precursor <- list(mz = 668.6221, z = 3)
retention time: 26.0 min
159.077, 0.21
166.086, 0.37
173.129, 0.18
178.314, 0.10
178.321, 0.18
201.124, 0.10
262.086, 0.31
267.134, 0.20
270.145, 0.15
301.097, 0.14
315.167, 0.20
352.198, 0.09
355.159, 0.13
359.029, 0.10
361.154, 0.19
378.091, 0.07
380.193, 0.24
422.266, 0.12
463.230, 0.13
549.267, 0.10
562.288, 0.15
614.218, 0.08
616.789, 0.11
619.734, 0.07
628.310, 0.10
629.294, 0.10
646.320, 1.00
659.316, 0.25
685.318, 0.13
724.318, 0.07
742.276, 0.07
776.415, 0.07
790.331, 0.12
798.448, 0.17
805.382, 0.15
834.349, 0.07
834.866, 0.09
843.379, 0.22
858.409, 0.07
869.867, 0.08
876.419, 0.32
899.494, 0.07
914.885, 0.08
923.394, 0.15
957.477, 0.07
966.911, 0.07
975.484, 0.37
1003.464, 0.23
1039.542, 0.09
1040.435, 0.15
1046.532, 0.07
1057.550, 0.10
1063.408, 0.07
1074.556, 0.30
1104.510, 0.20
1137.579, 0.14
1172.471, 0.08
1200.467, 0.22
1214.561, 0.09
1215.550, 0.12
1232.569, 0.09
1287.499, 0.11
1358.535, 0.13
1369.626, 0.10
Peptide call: ASC[Carbamidomethyl]GC[Carbamidomethyl]VHQGTYHPPGQTF
Reliability: near certain
Monoisotopic mass: 2002.8414 Da
Precursor error: +1.5 ppm
Matched intensity: 41%
From protein: IgGFc-binding protein (FCGBP, Q9Y6R7)
Taxon: Homo sapiens
Peak labels: 159.08 b2, 166.09 y1, 267.13 y2, 301.10 b3-H2O, 378.09 int(C[Carbamidomethyl]GC[Carbamidomethyl]), 380.19 int(PPGQ), 549.27 y5, 616.79 y11++, 628.31 y6-H2O, 629.29 y6-NH3, 646.32 y6, 685.32 y12++, 834.87 y15-NH3++, 843.38 y15++, 914.89 y16-NH3++, 923.39 y16++, 966.91 y17++, 1104.51 y10, 1214.56 y11-H2O, 1215.55 y11-NH3, 1232.57 y11, 1358.54 b12, 1369.63 y12

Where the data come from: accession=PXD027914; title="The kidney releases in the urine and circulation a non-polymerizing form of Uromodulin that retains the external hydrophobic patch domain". The sample analysed here came from Homo sapiens. The sample: method: Orbitrap Fusion Lumos, chymotrypsin digest, EThcD. Digestion was done with chymotrypsin. Fragmented using HCD.